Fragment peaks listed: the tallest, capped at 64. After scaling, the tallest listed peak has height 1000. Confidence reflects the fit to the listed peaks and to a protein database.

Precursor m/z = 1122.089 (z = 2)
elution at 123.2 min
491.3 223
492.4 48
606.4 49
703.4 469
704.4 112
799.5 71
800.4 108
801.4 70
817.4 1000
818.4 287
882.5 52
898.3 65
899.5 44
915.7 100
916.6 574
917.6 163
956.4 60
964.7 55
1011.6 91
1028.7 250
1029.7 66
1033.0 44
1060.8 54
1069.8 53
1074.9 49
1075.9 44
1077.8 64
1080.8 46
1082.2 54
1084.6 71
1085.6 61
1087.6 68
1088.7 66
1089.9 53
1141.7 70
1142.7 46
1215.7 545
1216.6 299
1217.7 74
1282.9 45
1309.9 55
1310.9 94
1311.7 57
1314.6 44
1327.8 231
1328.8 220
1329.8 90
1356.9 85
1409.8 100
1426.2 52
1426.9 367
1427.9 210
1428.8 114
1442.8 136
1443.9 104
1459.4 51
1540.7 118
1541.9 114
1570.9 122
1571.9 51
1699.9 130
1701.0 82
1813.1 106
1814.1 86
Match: M(+15.99)LAVLEQNILWVNPDC(+71.04)GLK, leaning, 70%
Neutral mass: 2242.163 Da
Peak identities:
| m/z | ion |
|---|---|
| 491.3 | y4 |
| 492.4 | y4 13C |
| 606.4 | y5 |
| 703.4 | y6 |
| 704.4 | y6 13C |
| 799.5 | y7-H2O |
| 800.4 | y7-NH3 |
| 817.4 | y7 |
| 818.4 | y7 13C |
| 915.7 | b8 |
| 916.6 | y8 |
| 917.6 | y8 13C |
| 1011.6 | b9-NH3 |
| 1028.7 | b9 |
| 1029.7 | b9 13C |
| 1084.6 | y9-H2O |
| 1141.7 | b10 |
| 1142.7 | b10 13C |
| 1215.7 | y10 |
| 1216.6 | y10 13C |
| 1309.9 | b11-H2O |
| 1327.8 | b11 |
| 1328.8 | y11 |
| 1329.8 | y11 13C |
| 1409.8 | b12-NH3 |
| 1426.9 | b12 |
| 1427.9 | b12 13C |
| 1442.8 | y12 |
| 1443.9 | y12 13C |
| 1570.9 | y13 |
| 1571.9 | y13 13C |
| 1699.9 | y14 |
| 1701.0 | y14 13C |
| 1813.1 | y15 |
| 1814.1 | y15 13C |

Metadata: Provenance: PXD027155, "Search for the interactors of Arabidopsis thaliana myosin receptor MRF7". Sample source (organism): Arabidopsis thaliana. Sample details: strain: Col-0; material: whole seedlings; genotype: overexpression of GFP-ΔMRF7 (lacking DUF593); treatment: GFP-Trap pull-down; time: 2 weeks; medium: half-strength MS agar; extract: GFP-Trap co-immunoprecipitate, in-gel trypsin digest. Proteins were proteolysed with trypsin. Instrument: LTQ Orbitrap Velos; fragmentation: CID. The fragment scans are low resolution (about ±0.5 m/z).